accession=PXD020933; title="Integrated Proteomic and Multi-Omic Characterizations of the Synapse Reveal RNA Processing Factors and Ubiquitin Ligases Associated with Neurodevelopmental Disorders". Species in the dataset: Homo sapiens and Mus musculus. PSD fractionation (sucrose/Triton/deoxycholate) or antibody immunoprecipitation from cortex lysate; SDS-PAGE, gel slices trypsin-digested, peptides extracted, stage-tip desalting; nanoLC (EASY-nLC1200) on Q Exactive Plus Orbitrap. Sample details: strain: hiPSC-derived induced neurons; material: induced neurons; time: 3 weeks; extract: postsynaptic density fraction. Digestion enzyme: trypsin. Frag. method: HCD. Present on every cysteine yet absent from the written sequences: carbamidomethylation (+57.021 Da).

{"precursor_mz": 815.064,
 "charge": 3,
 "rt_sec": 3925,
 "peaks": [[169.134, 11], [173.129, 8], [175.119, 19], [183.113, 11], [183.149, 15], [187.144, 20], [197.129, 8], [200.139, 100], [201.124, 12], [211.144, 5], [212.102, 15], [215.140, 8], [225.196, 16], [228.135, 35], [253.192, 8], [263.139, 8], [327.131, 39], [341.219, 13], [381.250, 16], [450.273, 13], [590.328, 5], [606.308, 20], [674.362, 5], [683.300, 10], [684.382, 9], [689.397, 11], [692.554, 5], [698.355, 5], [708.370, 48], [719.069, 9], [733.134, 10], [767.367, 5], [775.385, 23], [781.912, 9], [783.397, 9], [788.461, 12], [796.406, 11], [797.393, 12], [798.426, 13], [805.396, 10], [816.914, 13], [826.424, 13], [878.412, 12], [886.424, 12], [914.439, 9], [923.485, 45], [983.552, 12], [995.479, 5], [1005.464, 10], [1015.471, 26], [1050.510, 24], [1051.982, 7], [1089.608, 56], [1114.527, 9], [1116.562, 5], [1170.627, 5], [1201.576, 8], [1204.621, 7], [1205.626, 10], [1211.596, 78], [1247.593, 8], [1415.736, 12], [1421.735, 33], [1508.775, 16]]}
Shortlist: {"NILDSDNYSPIPVTSEEMYKK": "90%"}
Modified residues: none; Formula: C107H167N25O38S; Bond coverage: 9 of 20; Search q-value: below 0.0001; Protein match: Exocyst complex component 6B (EXOC6B, Q9Y2D4); Residues: 447-467; Protein's organism: Homo sapiens; Observed mass: 2442.170 Da
Explained peaks: 698.355 y5; 914.439 y7; 1015.471 y8; 1114.527 y9; 1211.596 y10; 606.308 y10++; 1421.735 y12; 1508.775 y13; 1051.982 y18++; 228.135 b2; 341.219 b3; 200.139 a2